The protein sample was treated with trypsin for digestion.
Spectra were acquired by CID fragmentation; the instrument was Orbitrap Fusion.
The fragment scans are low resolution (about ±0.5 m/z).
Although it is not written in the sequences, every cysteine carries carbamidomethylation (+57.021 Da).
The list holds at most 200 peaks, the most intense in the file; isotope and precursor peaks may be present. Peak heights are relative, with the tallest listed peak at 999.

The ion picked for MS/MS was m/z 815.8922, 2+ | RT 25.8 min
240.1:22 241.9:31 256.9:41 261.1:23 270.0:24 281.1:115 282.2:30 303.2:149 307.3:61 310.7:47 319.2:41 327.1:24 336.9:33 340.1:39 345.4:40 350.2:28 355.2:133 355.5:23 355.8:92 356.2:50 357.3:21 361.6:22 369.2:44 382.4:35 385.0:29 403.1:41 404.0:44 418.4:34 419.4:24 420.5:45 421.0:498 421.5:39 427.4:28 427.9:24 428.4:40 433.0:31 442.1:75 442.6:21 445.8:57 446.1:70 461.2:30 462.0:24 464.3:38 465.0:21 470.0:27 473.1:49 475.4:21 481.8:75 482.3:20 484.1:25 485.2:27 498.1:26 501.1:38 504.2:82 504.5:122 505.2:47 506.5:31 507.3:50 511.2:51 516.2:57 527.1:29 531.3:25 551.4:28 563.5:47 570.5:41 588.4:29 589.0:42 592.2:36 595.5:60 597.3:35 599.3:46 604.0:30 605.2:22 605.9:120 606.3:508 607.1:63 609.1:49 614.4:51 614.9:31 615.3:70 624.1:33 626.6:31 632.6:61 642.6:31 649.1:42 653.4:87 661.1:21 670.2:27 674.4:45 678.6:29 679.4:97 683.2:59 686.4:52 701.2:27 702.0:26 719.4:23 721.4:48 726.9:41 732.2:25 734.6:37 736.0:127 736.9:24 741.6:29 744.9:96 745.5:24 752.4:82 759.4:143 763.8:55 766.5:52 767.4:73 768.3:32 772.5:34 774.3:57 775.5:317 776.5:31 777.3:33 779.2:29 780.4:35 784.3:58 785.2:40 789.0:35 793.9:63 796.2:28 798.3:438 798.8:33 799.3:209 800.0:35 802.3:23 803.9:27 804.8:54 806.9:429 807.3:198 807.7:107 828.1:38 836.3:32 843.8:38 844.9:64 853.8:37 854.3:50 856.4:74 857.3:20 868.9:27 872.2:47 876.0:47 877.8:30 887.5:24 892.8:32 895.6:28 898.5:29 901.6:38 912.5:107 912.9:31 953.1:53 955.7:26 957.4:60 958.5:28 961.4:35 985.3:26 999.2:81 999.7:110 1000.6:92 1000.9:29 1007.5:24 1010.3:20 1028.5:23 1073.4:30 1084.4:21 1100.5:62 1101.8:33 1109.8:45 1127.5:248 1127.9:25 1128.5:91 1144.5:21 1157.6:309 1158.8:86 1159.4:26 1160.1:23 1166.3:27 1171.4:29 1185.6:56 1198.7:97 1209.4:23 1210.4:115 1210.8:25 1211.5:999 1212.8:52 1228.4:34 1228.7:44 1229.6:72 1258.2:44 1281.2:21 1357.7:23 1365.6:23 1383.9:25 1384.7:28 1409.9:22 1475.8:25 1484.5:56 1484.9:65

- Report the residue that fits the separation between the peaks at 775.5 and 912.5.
  The gap comes to 137.0. The residue that fits is histidine (H), residue mass 137.1.

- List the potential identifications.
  {"AAMEAGTSHTAVANATK": "99%"}

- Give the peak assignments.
  y5 = 504.5, b6 = 531.3, y13-H2O^2 = 605.9, b7-H2O = 614.4, y7 = 674.4, y14^2 = 679.4, b8 = 719.4, y15-H2O^2 = 736.0, y15^2 = 744.9, y8 = 775.5, y8 isotope = 776.5, p-H2O^2 = 806.9, b9 = 856.4, b9 isotope = 857.3, y9 = 912.5, y10 = 999.7, b11 = 1028.5, b12 = 1127.5, y12 = 1157.6, b13 = 1198.7, y13 = 1228.7

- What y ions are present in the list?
  y5, y7, y8, y9, y10, y12, y13, y14 and y15.